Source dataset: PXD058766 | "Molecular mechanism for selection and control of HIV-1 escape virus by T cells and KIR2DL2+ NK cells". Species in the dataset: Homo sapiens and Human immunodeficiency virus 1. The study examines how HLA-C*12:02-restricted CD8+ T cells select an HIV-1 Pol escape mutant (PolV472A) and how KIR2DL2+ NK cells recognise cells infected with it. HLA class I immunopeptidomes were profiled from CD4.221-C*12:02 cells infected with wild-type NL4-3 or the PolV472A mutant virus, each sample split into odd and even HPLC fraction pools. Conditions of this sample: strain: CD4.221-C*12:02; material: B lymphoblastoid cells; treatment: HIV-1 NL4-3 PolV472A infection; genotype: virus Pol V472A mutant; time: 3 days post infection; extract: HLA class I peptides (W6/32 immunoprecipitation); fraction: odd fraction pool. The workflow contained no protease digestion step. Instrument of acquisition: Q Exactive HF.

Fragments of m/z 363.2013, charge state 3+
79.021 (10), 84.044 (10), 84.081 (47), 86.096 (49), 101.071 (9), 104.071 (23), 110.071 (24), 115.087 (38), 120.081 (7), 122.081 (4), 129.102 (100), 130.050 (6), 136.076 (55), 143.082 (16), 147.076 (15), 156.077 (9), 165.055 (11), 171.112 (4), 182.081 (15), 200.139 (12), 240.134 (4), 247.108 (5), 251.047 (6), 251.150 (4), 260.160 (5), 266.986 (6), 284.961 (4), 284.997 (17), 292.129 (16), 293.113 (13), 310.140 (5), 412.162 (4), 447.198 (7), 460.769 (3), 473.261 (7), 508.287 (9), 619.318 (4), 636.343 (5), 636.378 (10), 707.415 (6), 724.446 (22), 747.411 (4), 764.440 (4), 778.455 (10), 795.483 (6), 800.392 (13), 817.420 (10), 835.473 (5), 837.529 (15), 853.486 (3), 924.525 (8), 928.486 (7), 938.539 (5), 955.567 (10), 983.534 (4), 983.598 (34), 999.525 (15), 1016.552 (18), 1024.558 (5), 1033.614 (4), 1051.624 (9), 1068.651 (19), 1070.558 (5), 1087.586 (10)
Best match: KAAKELHQY
Assignment confidence: 75%
Close rivals: none of these (25%)
Peak annotations:
ion	m/z
Y immonium	136.076
L/I immonium	86.096
K-17 immonium	84.081
H immonium	110.071
y2-18	292.129
y1	182.081
y2-17	293.113
y6-17	800.392
b2	200.139
y6	817.420
prec	1087.586
E-18 immonium	84.044
b7	778.455
int KELH	508.287
Q immonium	101.071
y3	447.198
y2	310.140